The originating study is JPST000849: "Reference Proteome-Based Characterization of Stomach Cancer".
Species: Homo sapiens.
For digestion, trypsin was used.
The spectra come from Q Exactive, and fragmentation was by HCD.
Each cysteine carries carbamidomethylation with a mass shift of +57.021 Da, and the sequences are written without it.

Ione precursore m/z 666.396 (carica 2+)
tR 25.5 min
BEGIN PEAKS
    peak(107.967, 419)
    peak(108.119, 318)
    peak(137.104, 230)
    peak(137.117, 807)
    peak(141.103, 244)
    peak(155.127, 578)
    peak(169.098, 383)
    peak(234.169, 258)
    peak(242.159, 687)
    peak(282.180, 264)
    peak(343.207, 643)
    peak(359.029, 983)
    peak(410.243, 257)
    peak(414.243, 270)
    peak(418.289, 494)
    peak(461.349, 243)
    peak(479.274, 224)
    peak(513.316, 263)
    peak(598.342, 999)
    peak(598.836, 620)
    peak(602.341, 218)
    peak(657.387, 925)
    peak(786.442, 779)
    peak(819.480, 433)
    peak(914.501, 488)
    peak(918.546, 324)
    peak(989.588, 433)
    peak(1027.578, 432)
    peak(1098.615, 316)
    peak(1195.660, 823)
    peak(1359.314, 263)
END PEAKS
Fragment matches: {"598.342": "y12²⁺", "657.387": "precursor-H2O²⁺", "1195.660": "y12", "137.117": "y1-H2O", "786.442": "y8", "242.159": "y2", "343.207": "y3", "155.127": "y1", "418.289": "b4", "914.501": "y9", "819.480": "b8", "989.588": "b10", "1027.578": "y10", "169.098": "int. PA", "918.546": "b9", "1098.615": "y11", "414.243": "y4", "282.180": "int. PAL", "513.316": "y5", "234.169": "b2", "410.243": "b8²⁺", "141.103": "int. PA-CO"}
Possible identities:
1. K[Label:13C(6)15N(2)]PALQSSVVATSK[Label:13C(6)15N(2)] (99%)
Monoisotopic mass: 1330.7791 Da
Matched intensity: 76%
Backbone bonds with an ion: 10 of 12
From protein: Pinin (PNN, Q9H307)
Residues whose order the peaks leave open: S6-V8